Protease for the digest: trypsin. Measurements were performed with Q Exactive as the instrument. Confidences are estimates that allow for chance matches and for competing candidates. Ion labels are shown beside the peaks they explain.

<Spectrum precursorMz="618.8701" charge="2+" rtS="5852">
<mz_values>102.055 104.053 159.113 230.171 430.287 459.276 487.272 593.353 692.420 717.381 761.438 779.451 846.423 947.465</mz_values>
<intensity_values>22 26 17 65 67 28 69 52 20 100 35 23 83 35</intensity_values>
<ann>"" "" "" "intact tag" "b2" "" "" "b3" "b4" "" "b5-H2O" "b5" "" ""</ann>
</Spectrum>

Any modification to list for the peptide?
Yes. Modification list: a TMT 6/10/11-plex tag on the N-terminus.

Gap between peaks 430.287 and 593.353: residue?
Taking the difference yields 163.066, in agreement with tyrosine (Y), residue mass 163.063.

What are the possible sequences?
* [TMT6plex]-SIYVSVNLL (confidence 0.99)

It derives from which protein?
Complement C3 (c3a.2, Q3MU74), residues 326 to 334; the same sequence is also encoded elsewhere (other genes: 1).